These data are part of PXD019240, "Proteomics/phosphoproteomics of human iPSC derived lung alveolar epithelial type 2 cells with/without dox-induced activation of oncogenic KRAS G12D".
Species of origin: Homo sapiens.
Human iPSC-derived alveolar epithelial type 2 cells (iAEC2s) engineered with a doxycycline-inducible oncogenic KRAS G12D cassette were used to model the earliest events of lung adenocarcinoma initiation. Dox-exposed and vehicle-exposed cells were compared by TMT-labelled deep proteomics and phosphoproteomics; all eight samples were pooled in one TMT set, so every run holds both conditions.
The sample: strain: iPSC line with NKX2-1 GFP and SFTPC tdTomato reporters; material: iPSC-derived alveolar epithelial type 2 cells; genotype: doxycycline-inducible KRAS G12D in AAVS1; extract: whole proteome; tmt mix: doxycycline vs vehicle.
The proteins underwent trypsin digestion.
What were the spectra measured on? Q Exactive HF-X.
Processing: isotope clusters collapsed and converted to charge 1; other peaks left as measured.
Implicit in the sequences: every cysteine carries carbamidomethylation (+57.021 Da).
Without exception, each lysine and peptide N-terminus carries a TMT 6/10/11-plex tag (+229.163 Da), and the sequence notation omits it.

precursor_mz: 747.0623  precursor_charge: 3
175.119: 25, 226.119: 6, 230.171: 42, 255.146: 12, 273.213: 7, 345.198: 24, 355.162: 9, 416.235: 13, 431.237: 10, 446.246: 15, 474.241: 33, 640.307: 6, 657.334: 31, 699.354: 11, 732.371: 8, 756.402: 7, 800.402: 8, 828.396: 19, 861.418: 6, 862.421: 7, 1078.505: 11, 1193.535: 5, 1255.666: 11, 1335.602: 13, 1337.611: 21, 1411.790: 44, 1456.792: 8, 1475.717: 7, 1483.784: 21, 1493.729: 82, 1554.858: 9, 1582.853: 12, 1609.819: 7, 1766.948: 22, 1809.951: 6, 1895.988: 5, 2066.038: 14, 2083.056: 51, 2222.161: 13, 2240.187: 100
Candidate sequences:
1. DEPQEPSNKVPEQQR | confident, 99%
Calculated mass: 2238.1646 Da
Bonds covered: 8 of 14
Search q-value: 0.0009
Protein's organism: Homo sapiens
Residues the ladder does not order: P3-Q4, P6-K9, P11-E12
Identified fragments:
1411.790  y10
230.171  tag ion
474.241  b2
657.334  y5
175.119  y1
345.198  b1
1483.784  b9
828.396  b5
446.246  a2
1582.853  b10
699.354  b4
431.237  y3
1554.858  a10
355.162  int EPQ
800.402  a5
756.402  y6
640.307  y5-NH3